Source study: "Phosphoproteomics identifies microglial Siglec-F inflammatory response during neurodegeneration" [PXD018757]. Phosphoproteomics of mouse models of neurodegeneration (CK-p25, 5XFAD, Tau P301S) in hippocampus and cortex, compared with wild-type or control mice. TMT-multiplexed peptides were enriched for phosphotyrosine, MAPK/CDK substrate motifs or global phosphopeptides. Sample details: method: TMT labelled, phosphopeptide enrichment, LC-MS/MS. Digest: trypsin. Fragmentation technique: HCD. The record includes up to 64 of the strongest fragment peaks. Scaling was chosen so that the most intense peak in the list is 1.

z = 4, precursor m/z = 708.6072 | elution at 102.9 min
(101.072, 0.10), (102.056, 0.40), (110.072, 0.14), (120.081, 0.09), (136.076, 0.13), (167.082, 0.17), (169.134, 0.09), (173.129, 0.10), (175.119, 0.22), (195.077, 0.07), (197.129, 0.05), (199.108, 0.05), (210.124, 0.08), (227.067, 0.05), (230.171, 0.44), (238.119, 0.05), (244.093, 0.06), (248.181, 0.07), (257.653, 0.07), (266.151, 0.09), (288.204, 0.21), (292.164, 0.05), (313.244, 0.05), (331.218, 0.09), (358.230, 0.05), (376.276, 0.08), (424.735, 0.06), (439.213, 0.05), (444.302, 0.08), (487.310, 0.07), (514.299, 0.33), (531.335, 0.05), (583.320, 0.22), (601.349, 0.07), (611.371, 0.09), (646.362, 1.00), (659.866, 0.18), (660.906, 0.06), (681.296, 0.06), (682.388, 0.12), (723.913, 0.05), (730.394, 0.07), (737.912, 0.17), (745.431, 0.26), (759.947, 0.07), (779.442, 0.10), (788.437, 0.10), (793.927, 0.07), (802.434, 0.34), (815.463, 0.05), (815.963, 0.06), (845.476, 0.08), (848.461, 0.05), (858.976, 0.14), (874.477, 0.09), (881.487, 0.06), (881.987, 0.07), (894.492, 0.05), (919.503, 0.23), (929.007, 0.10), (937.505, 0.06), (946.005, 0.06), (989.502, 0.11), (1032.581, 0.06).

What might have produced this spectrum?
{"(tmt)-TLSDVEDQK(tmt)ELAS(ph)PVS(ph)PELR": "very high"}

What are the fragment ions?
| m/z | ion |
|---|---|
| 101.072 | imm Q |
| 102.056 | imm E |
| 169.134 | int(PV-28) |
| 175.119 | y1 |
| 197.129 | int(PV) |
| 230.171 | whole tag |
| 244.093 | int(DQ) |
| 257.653 | y4^2 |
| 288.204 | y2 |
| 292.164 | y5-98^2 |
| 331.218 | b1 |
| 439.213 | y7^2 |
| 444.302 | b2 |
| 487.310 | int(K(tmt)E) |
| 514.299 | y4 |
| 531.335 | b3 |
| 583.320 | y5-98 |
| 601.349 | int(DQK(tmt)) |
| 646.362 | b4 |
| 681.296 | y5 |
| 682.388 | y6-98 |
| 730.394 | int(EDQK(tmt)) |
| 737.912 | b9^2 |
| 745.431 | b5 |
| 779.442 | y7-98 |
| 793.927 | b10-17^2 |
| 802.434 | b10^2 |
| 858.976 | b11^2 |
| 874.477 | b6 |
| 894.492 | b12^2 |
| 929.007 | b13-98^2 |
| 989.502 | b7 |

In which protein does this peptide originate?
E3 ubiquitin-protein ligase UBR4 (Ubr4, A2AN08), residues 166 to 185.

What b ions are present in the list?
b1, b2, b3, b4, b5, b6, b7, b9, b10, b11 and b12.